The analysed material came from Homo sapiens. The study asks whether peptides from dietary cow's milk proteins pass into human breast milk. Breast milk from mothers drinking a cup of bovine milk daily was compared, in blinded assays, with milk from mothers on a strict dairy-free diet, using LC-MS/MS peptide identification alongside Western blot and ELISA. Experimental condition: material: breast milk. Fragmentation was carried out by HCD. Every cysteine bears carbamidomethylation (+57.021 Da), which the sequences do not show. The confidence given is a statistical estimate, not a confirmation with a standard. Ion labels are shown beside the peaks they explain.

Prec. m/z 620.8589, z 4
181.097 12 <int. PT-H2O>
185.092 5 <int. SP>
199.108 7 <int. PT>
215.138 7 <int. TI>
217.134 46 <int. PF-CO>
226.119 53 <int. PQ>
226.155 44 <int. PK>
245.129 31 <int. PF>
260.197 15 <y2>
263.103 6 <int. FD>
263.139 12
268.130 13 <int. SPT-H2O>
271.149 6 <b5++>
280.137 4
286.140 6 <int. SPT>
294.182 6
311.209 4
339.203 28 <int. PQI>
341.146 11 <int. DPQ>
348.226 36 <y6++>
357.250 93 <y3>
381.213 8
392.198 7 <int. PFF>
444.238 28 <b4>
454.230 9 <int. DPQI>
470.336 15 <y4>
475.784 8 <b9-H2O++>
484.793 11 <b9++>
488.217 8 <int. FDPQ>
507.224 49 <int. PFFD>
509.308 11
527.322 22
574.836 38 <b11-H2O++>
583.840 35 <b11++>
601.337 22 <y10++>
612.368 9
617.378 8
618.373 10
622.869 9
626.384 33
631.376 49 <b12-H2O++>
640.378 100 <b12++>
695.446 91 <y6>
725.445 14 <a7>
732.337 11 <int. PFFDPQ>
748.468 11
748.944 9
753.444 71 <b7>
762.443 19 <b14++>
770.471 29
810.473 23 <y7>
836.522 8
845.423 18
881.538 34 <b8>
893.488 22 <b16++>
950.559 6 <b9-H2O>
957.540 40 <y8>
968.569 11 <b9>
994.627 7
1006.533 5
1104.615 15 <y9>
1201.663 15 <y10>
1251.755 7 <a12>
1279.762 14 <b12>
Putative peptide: GRVMPVLKSPTIPFFDPQIPKL [almost certain, 99%]
PTMs: none | Chemical formula: C118H190N28O28S | Calculated monoisotopic mass: 2479.4025 Da | Precursor mass error: +1.6 ppm | Explained intensity: 84% | Cleavages seen: 14 of 21 | Precursor neutral mass: 2479.406 Da | Order taken from the database: G1-M4, V6-L7, P10-T11, P17-Q18, K21-L22